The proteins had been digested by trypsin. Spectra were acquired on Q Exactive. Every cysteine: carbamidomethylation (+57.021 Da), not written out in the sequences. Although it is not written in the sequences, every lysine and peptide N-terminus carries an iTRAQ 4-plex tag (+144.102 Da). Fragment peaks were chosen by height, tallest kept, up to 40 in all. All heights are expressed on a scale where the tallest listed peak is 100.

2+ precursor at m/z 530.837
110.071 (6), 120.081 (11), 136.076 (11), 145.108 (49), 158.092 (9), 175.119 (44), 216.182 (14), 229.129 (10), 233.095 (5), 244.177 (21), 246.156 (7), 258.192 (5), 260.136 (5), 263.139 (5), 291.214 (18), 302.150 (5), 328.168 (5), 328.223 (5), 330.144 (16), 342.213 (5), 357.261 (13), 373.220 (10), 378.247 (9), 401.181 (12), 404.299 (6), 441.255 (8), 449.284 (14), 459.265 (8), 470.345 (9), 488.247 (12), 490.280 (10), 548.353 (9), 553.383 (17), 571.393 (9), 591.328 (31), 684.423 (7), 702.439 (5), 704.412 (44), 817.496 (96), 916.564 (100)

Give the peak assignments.
y1 +R (175.119) | y2 +A (246.156) | y4 +MI (490.280) | y5 +T (591.328) | y6 +L (704.412) | y7 +L (817.496) | b1 +V (244.177) | b2 +L (357.261) | b3 +L (470.345) | b4 +T (571.393) | b5 +M (702.439) | y1-NH3 (158.092) | y2-NH3 (229.129) | y3-NH3 (342.213) | b4-H2O (553.383) | b5-H2O (684.423) | a1 (216.182) | int. TM (233.095) | int. LLT (328.223) | int. LLTM (459.265) | intact tag (145.108)

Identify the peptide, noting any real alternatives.
1. VLLTMIAR, very high

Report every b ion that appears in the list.
b1, b2, b3, b4 and b5.

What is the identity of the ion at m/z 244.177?
The m/z 244.177 peak is b1, meaning the first residue (V), charge 1+.

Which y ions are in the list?
y1, y2, y4, y5, y6 and y7.

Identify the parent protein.
Vesicle-trafficking protein SEC22b (Sec22b, O08547), residues 2 to 9.